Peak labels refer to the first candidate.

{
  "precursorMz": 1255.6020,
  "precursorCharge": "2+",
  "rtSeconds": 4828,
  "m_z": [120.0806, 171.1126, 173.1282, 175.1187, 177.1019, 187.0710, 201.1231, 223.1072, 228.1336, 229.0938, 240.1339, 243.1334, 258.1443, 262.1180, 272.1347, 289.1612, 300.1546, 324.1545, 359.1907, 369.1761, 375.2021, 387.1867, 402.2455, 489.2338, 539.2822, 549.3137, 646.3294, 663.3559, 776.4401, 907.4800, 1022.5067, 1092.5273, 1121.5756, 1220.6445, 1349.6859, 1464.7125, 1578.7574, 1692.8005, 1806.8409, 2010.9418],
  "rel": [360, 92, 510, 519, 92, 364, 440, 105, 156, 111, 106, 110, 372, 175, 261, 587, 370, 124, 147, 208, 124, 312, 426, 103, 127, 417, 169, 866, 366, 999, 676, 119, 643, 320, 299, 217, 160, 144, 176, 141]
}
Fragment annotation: {"120.0806": "immonium F", "171.1126": "LG internal", "173.1282": "a2", "175.1187": "y1", "187.0710": "GE internal", "201.1231": "b2", "228.1336": "IN internal", "229.0938": "NN internal", "240.1339": "b3-H2O", "243.1334": "EL internal", "258.1443": "b3", "262.1180": "FN internal", "272.1347": "y2-NH3", "289.1612": "y2", "300.1546": "LGE internal", "359.1907": "a4", "369.1761": "b4-H2O", "375.2021": "INF internal", "387.1867": "b4", "402.2455": "y3", "539.2822": "b6-H2O", "549.3137": "y4", "646.3294": "y5-NH3", "663.3559": "y5", "776.4401": "y6", "907.4800": "y7", "1022.5067": "y8", "1121.5756": "y9", "1220.6445": "y10", "1349.6859": "y11", "1464.7125": "y12", "1578.7574": "y13", "1692.8005": "y14", "1806.8409": "y15", "2010.9418": "y17"}
Proposed sequence: SLGELGFNNNDEVVDMINFINR 99%
PTMs: none | Formula: C108H168N30O37S | Calculated mass: 2509.1907 Da | Intensity explained: 95%

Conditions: Species sampled: Treponema denticola ATCC 35405. The sample: strain: ATCC 35405. For digestion, trypsin was used. Instrument used: Q Exactive.